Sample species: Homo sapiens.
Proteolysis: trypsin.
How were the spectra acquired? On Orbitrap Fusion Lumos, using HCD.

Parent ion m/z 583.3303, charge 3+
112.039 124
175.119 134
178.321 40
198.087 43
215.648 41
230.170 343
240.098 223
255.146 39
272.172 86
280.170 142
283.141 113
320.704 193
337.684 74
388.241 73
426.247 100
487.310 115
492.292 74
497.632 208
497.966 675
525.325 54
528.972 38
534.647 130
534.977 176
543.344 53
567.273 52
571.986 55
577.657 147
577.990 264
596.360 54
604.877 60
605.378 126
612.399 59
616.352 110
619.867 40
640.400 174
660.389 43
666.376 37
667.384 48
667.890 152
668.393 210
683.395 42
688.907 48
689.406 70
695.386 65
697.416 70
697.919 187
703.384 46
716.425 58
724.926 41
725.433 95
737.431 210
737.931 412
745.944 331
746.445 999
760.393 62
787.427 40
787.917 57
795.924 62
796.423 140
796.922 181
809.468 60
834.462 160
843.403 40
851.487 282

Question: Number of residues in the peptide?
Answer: 14 amino acid residues.

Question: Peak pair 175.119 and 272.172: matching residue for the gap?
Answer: That is a gap of 97.053, so it matches proline (P) (residue mass 97.053).

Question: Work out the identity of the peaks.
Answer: 175.119 (y1), 272.172 (y2), 525.325 (y4), 683.395 (y6), 851.487 (y8), 426.247 (y8^2), 604.877 (y9^2), 697.416 (y11^2), 745.944 (y12^2), 497.632 (y12^3), 255.146 (y2-NH3), 666.376 (y6-NH3), 834.462 (y8-NH3), 596.360 (y9-NH3^2), 660.389 (y10-NH3^2), 688.907 (y11-NH3^2), 737.431 (y12-NH3^2), 240.098 (b2-H2O), 577.657 (p-NH3^3), 283.141 (int(QPG)), 543.344 (int(GQK(+229.16))), 640.400 (int(PGQK(+229.16))), 230.170 (cleaved tag), 577.990 (p-NH3^3 M+1), 689.406 (y11-NH3^2 M+1)

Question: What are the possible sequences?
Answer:
1. (+42.01)-SQPGQK(+229.16)PAASPRPR (99%)